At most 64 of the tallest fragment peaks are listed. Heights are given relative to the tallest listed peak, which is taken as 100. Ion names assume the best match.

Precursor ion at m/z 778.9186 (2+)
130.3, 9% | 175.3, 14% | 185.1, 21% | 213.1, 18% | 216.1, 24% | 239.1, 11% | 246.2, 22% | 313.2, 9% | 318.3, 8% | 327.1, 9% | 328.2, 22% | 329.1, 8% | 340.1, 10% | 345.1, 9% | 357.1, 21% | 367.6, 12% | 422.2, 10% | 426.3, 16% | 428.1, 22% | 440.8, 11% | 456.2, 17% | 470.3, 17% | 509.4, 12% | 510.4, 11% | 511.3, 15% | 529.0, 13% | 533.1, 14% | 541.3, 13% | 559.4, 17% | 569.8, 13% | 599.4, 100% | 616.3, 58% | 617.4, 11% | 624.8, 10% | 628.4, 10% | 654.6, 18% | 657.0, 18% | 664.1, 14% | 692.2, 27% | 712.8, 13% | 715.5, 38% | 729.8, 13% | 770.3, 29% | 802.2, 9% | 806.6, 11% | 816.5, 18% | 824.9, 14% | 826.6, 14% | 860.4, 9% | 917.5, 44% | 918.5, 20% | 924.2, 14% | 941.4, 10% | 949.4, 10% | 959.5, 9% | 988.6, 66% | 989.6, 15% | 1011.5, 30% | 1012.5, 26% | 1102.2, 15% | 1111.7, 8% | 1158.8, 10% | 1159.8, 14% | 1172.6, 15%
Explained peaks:
  175.3 y1
  185.1 a2
  213.1 b2
  246.2 y2
  328.2 b3
  456.2 b5
  541.3 a6 or y5-H2O
  559.4 y5
  616.3 y6
  617.4 y6 13C
  715.5 y7
  770.3 precursor-H2O 2+
  816.5 y8
  917.5 y9
  918.5 y9 13C
  988.6 y10
  989.6 y10 13C
  1158.8 y12
Proposed peptide: LVDAGLATTVGPSEAR [confident]
Modifications: none; Precursor error: +1.3 ppm; Backbone bonds with an ion: 12 of 15; From protein: Heat-inducible transcription repressor HrcA (hrcA, A0A2N9AZ79); Protein positions: 237-252; Precursor neutral mass: 1555.823 Da; Order not fixed by the main ion series: L1-V2, P12-E14

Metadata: This sample is of Methylorubrum extorquens PA1 origin. The sample: strain: PA1; material: bacterial cells. Proteins were proteolysed with trypsin. Fragmentation: HCD; instrument: Orbitrap Fusion. Expect fragment mass errors of up to 0.5 m/z.